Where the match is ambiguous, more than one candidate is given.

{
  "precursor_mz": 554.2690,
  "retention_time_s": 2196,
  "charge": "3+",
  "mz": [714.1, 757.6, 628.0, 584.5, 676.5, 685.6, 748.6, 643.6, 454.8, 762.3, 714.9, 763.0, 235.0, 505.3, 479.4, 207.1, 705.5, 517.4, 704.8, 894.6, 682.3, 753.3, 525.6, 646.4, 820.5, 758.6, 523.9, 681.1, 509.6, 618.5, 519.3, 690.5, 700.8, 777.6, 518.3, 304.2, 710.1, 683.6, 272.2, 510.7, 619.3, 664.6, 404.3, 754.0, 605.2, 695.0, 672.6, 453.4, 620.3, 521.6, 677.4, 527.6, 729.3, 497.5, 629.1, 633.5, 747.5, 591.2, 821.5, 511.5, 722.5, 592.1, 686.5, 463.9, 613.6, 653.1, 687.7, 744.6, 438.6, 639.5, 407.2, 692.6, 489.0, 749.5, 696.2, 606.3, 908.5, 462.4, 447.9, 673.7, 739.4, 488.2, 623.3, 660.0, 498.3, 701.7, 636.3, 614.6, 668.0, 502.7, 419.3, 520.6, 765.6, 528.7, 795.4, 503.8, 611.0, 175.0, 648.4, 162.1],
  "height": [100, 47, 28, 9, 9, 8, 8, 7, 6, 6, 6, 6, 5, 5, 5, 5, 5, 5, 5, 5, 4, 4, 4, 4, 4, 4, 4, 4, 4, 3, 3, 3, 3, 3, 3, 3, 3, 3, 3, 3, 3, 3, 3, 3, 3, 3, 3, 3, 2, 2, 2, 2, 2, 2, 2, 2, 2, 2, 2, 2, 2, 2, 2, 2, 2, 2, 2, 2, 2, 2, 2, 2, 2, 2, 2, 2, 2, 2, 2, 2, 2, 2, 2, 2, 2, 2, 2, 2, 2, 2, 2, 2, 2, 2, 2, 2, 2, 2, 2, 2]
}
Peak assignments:
y2 304.2
y11 2+ 584.5
y12 2+ 628.0
y6 676.5
y6 iso1 677.4
y13 2+ 685.6
y14 2+ 714.1
y15 2+ 757.6
y8 820.5
y8 iso1 821.5
Suggested sequence: FSGDSPIHGSASTLER 0.99
Explained intensity: 45%
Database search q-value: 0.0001
Order taken from the database: P6-H8, G9-S10, A11-L14, E15-R16

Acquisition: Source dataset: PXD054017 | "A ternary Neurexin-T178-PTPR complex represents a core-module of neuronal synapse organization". Species in the dataset: Mus musculus and Rattus norvegicus. Experimental condition: material: brain membrane fraction; genotype: NRX3 knockout; treatment: affinity purification with anti-NRX3; method: Orbitrap Elite, CID top10. Digestion enzyme: trypsin. Peptide fragmentation: CID. MS2 resolution: low (0.5 m/z tolerance).